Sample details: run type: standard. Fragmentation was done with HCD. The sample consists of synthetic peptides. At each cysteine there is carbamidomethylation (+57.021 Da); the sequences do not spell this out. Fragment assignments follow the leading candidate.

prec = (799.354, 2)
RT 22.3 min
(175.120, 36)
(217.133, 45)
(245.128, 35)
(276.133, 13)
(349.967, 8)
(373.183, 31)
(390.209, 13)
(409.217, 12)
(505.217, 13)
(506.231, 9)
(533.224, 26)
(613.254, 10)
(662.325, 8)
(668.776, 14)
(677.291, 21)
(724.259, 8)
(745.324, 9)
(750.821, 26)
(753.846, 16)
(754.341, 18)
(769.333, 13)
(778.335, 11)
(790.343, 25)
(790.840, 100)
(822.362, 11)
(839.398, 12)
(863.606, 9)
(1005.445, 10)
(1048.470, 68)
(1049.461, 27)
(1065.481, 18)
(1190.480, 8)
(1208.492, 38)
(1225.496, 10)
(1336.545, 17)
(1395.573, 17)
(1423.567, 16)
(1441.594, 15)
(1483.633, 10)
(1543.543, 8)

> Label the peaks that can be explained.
{"y1 +R": 175.120, "y3 +SF": 409.217, "y6 +CNR": 839.398, "y8 +PE": 1065.481, "y9 +C": 1225.496, "y9++": 613.254, "y10++ +Q": 677.291, "y11++ +F": 750.821, "b2 +PF": 245.128, "b3 +Q": 373.183, "b4 +C": 533.224, "b11": 1423.567, "y5-NH3": 662.325, "y6-NH3": 822.362, "y8-NH3": 1048.470, "y9-NH3": 1208.492, "y10-NH3": 1336.545, "y10-NH3++": 668.776, "y11-NH3": 1483.633, "a2": 217.133, "a4": 505.217, "precursor-H2O++": 790.343, "precursor-NH3++": 790.840, "int FQ": 276.133}

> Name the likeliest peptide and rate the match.
1. PFQCPECNRSFR (near certain, 99%)